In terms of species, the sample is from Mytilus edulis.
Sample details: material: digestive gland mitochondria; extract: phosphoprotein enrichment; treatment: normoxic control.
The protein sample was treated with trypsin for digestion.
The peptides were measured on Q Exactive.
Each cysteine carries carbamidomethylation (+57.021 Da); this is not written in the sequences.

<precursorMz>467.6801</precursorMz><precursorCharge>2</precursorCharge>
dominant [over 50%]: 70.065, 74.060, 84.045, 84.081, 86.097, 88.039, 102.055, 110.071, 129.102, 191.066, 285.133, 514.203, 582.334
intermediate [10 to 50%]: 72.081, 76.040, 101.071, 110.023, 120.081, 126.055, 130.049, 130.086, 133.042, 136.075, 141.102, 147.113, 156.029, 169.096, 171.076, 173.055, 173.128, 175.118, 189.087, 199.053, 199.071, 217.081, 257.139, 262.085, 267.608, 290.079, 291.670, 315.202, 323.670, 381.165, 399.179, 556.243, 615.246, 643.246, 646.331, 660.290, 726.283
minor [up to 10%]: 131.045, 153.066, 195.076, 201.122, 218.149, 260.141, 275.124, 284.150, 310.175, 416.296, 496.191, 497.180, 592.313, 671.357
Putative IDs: {"HFNDETDG": "99%"}
Molecular formula: C38H51N11O17
Monoisotopic mass: 933.3464 Da
Marked peaks:
74.06,Imm-T
76.04,y1
84.05,Imm-E-H2O
88.04,Imm-D
102.06,Imm-E
110.07,Imm-H
120.08,Imm-F
173.06,y2-H2O
191.07,y2
257.14,a2
285.13,b2
381.17,b3-H2O
399.18,b3
496.19,b4-H2O
497.18,b4-NH3
514.20,b4
615.25,a5
643.25,b5
726.28,b6-H2O